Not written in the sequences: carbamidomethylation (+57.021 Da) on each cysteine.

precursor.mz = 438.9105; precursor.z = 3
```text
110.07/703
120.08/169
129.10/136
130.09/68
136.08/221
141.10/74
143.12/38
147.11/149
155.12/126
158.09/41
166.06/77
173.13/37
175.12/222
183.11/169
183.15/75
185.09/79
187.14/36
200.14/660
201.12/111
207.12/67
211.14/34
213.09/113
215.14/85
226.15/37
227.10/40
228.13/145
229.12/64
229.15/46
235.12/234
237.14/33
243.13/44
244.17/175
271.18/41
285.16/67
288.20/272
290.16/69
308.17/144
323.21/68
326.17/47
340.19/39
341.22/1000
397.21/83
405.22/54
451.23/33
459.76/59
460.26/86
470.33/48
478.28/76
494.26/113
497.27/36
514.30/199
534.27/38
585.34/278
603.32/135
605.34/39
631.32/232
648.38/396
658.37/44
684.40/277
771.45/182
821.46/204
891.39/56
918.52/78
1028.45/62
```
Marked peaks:
y1: 175.12
y2: 288.20
y4: 514.30
y5: 585.34
y6: 684.40
y7: 821.46
y8: 918.52
y8²⁺: 459.76
b2: 213.09
b3: 326.17
b4: 397.21
b5: 494.26
b6: 631.32
y1-NH3: 158.09
y2-NH3: 271.18
y4-NH3: 497.27
a2: 185.09
a6: 603.32
internal HVA: 308.17
internal PEL: 340.19
internal APHV: 405.22
imm(H): 110.07
Candidate peptides:
  PDLAPHVAPELR	almost certain, 99%
Mods: none | Monoisotopic mass: 1313.7092 Da | Cleavages seen: 9 of 11 | Cleavage: one end was not made by the enzyme

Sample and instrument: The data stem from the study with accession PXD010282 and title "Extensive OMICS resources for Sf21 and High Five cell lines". Species listed for the study: Spodoptera frugiperda and Trichoplusia ni. Recorded for this sample: strain: Sf21; material: cells; extract: tryptic peptides, high pH reversed-phase prefractionated; method: MaxQuant Andromeda peak list, HCD FTMS. Enzymatic digestion was performed using trypsin. Fragment m/z values are singly charged equivalents where a charge could be assigned, and as recorded otherwise.